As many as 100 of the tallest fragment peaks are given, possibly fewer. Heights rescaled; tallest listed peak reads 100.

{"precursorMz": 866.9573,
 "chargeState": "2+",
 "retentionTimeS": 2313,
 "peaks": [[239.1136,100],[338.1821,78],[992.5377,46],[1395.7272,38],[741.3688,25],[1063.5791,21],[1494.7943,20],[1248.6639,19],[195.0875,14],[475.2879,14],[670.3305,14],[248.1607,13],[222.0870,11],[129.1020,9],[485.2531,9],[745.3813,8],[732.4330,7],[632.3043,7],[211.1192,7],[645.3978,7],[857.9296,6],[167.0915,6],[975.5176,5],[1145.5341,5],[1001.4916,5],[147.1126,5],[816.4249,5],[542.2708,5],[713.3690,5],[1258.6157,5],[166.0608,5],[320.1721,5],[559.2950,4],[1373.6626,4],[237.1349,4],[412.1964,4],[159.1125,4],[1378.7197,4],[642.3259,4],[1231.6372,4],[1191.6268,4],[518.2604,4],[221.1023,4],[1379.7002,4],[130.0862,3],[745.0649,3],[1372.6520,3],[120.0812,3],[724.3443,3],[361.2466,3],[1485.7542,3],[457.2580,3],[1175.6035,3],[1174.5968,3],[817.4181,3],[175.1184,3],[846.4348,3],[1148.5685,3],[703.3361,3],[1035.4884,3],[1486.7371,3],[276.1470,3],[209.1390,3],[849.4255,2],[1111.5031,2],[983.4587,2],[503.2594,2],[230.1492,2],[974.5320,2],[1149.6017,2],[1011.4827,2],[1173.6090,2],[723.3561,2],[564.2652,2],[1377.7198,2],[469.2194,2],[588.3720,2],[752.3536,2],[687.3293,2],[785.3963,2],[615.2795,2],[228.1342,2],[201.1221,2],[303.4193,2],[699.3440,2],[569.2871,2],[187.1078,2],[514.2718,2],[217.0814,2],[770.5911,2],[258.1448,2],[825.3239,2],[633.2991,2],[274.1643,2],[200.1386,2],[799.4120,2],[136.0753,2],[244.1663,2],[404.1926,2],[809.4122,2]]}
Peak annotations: F immonium 120.0812 | y1-H2O 129.1020 | y1-NH3 130.0862 | Y immonium 136.0753 | y1 147.1126 | IN-CO internal 200.1386 | HV-CO internal 209.1390 | a2 211.1192 | b2-H2O 221.1023 | IN internal 228.1342 | y2-H2O 230.1492 | HV internal 237.1349 | b2 239.1136 | y2 248.1607 | SGI internal 258.1448 | b3-H2O 320.1721 | b3 338.1821 | y3 361.2466 | FGQA internal 404.1926 | a4 457.2580 | y4 475.2879 | b4 485.2531 | PYSGI internal 518.2604 | b5 542.2708 | b11-H2O^2+ 564.2652 | y5 588.3720 | PYSGIN internal 632.3043 | y6 645.3978 | b6 670.3305 | a7 713.3690 | b7-H2O 723.3561 | b7-NH3 724.3443 | y7 732.4330 | b7 741.3688 | b15-NH3^2+ 785.3963 | y15^2+ 816.4249 | y9-H2O 974.5320 | y9-NH3 975.5176 | b9-H2O 983.4587 | y9 992.5377 | b9 1001.4916 | y10 1063.5791 | b11 1145.5341 | y11-H2O 1173.6090 | y11-NH3 1174.5968 | y11-NH3 iso1 1175.6035 | y11 1191.6268 | y12-NH3 1231.6372 | y12 1248.6639 | b12 1258.6157 | b13 1372.6520 | b13 iso1 1373.6626 | y13-H2O 1377.7198 | y13-NH3 1378.7197 | y13 1395.7272 | b14 1485.7542 | y14 1494.7943
Peptide: THVFGQAPYSGINITK (confidence 99%)
Modifications: none | Elemental formula: C79H121N21O23 | Calculated mass: 1731.8944 Da | Mass error: +3.2 ppm | Neutral mass: 1731.900 Da | Order not shown by the fragments: P8-Y9

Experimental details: The peptides result from digestion with trypsin. The fragmentation method was HCD, and the measurements were made on Orbitrap Fusion.